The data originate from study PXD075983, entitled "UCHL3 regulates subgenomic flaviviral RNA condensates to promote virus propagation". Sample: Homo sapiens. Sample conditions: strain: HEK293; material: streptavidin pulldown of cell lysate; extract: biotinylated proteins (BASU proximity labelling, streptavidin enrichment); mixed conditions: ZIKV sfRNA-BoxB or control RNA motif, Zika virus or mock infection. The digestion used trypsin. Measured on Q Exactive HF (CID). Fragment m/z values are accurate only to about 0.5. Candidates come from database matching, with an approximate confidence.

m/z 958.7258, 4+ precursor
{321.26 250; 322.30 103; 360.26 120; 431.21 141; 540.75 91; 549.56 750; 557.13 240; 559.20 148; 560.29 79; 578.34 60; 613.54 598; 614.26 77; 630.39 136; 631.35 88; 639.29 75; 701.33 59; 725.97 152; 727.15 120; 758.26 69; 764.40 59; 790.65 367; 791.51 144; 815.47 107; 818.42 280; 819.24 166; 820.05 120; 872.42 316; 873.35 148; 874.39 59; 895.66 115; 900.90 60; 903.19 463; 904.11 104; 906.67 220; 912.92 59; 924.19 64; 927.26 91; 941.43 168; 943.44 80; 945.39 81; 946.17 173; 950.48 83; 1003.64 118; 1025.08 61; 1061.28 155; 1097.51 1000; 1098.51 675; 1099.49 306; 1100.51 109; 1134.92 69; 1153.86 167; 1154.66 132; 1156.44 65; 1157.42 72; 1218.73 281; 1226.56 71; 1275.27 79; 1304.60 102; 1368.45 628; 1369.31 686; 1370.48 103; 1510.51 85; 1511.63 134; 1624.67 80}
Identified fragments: 360.26 y4, 431.21 y5 +A, 559.20 y7 +GA, 630.39 y8 +A, 701.33 y9 +A, 758.26 y10 +G, 815.47 y11 +G, 872.42 y12 +G, 943.44 y13 +A, 1097.51 y15 +PG, 549.56 y15^2, 1226.56 y16 +E, 557.13 b7^2, 613.54 b8^2 +L, 725.97 b11^2 +PGA, 790.65 b12^2 +E, 903.19 b15^2 +GPA, 1153.86 b20^2, 1275.27 b23^2 +EGG, 1368.45 b25^2 +GE, 873.35 y12 M+1
Match: (+304.21)-ESPRPLQLPGAEGPAISDGEEGGGEPGAGGGAAGAAGAGR (high)
Elemental formula: C153[13C]7H256N48[15N]2O59 | Theoretical neutral mass: 3830.8744 Da | Error: -0.1 ppm | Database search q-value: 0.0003 | Source protein: La-related protein 1 (LARP1, Q6PKG0) | Residues: 74-113 | Species: Homo sapiens | Neutral mass: 3830.874 Da | Order taken from the database: E1-Q7, P9-A11, G13-A15, I16-E20, E21-G23, P26-G27, G34-A35, G37-R40